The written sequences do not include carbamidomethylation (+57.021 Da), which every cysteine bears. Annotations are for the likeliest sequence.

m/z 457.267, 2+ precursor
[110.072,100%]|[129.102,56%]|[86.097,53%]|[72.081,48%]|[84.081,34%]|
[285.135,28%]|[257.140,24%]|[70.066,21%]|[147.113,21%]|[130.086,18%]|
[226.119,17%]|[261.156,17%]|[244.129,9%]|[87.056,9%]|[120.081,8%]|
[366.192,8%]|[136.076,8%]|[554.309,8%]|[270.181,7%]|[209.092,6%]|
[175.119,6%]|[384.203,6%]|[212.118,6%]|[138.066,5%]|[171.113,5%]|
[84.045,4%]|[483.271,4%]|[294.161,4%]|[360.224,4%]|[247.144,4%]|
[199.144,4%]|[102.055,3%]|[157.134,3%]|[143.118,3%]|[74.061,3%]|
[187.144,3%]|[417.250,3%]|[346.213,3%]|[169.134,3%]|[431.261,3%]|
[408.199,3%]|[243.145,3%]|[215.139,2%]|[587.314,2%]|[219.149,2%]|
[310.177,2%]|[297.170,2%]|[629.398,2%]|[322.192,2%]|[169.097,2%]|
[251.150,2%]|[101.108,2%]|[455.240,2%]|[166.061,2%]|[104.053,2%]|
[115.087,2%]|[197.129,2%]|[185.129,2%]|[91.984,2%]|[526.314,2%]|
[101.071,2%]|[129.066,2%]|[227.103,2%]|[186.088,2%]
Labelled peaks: 72.08 = V immonium, 84.08 = K-NH3 immonium, 87.06 = N immonium, 101.11 = K immonium, 110.07 = H immonium, 120.08 = F immonium, 129.10 = y1-H2O, 130.09 = y1-NH3, 143.12 = int VA-CO, 147.11 = y1, 171.11 = int VA, 199.14 = int VV, 219.15 = int FV-CO, 243.15 = y2-H2O, 244.13 = y2-NH3, 247.14 = int FV, 257.14 = a2, 261.16 = y2, 270.18 = int VVA, 285.14 = b2, 346.21 = int FVV, 360.22 = y3, 366.19 = b3-H2O, 384.20 = b3, 417.25 = int FVVA, 431.26 = y4, 483.27 = b4, 526.31 = a5, 554.31 = b5, 629.40 = y6
ID: HFVVAVNK
ID confidence: 99%
Other candidates: none close
Molecular formula: C43H68N12O10
Explained intensity: 70%
Cleavages seen: 6 of 7
Protein: Sulfate adenylyltransferase subunit 1 (cysN, A0ABR9Z8F1)
Measured neutral mass: 912.519 Da

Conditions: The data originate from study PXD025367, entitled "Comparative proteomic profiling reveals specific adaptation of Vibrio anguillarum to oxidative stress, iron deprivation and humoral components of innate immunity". Organism: Vibrio anguillarum. Enzymatic digestion was performed using trypsin. Mass spectrometer Q Exactive, fragmentation HCD.